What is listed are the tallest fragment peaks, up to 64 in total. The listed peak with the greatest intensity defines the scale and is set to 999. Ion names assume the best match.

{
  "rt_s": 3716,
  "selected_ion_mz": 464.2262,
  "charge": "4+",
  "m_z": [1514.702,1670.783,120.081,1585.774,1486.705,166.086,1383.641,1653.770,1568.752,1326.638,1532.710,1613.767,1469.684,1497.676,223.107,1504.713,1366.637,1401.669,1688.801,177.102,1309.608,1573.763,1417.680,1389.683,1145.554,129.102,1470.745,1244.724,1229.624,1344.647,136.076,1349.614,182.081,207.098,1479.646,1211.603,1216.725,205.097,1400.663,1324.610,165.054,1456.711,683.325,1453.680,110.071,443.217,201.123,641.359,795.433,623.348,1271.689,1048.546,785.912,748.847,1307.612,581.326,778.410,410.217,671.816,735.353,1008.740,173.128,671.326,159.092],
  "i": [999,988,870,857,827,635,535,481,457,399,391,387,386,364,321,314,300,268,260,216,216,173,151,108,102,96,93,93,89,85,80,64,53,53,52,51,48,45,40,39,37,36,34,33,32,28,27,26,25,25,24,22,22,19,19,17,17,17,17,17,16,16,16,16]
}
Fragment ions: 166.086: y1; 223.107: y2; 641.359: b5; 795.433: b7; 1229.624: b10; 1344.647: b11; 1401.669: b12; 1532.710: b13; 1688.801: b15; 205.097: y2-18; 623.348: b5-18; 778.410: b7-17; 1048.546: b9-18; 1211.603: b10-18; 1326.638: b11-18; 1514.702: b13-18; 1613.767: b14-18; 1670.783: b15-18; 1504.713: a13; 120.081: imm(F); 136.076: imm(Y)
Top candidate: DRRGRPGDRYDGMVGF
ID confidence: 99%
Formula: C77H120N28O24S; Calculated monoisotopic mass: 1852.8751 Da; Explained intensity: 50%; Protein's organism: Mus musculus; Residues whose order the peaks leave open: D1-R5, P6-G7, D8-Y10

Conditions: Organism: Mus musculus. Prep note: protease digestion skipped. Run on Q Exactive.